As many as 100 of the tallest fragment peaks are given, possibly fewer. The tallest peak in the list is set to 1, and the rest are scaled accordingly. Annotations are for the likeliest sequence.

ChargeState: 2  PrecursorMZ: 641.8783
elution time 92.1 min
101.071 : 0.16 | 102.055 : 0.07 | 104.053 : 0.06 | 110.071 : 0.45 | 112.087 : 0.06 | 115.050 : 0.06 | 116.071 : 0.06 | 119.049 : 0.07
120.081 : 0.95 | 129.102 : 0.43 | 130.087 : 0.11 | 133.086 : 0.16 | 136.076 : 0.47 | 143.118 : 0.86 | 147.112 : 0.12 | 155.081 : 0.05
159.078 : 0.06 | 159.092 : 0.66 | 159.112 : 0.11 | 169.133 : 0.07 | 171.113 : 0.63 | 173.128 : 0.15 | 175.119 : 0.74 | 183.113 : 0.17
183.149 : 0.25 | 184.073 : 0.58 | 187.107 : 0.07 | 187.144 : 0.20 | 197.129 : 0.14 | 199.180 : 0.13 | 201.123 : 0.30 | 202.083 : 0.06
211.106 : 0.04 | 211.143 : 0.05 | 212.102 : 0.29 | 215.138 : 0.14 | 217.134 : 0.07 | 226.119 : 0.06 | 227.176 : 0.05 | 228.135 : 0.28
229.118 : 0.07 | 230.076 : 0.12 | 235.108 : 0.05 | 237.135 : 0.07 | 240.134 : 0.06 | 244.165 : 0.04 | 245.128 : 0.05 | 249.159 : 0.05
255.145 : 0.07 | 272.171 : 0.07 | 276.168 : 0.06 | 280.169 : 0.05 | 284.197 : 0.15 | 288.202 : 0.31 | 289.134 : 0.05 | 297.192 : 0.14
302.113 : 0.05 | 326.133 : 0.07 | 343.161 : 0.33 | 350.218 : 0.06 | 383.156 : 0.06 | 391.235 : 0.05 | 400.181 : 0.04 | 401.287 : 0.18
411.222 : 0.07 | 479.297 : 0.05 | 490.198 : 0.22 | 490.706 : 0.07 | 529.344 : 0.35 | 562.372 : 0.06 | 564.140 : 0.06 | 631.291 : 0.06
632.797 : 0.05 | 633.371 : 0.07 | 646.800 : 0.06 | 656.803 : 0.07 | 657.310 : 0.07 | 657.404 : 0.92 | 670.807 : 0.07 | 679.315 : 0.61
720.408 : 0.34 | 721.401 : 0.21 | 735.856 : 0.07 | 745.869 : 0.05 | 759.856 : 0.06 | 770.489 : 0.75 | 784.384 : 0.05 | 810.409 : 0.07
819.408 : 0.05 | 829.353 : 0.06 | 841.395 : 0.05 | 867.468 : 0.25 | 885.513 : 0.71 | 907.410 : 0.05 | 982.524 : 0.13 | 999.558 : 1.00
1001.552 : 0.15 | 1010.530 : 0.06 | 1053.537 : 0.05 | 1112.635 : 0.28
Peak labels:
  101.071 immonium Q
  112.087 immonium R-17
  143.118 a2
  171.113 b2
  175.119 y1
  284.197 b3
  288.202 y2
  343.161 internal LND
  401.287 y3
  529.344 y4
  657.404 y5
  770.489 y6
  885.513 y7
  982.524 y8-17
  999.558 y8
  1112.635 y9
Candidate: GLLNDIQQLLR - 0.99
Elemental formula: C56H99N17O17
Mass error: +1.2 ppm
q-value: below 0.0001
Source protein: Elongator complex protein 4 (Elp4, Q9VMQ7)
Protein positions: 257-267
Taxon: Drosophila melanogaster
Neutral mass: 1281.742 Da

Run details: The sample comes from Drosophila melanogaster. The protease here was trypsin. Peptides were fragmented with HCD and the spectra were recorded on Q Exactive.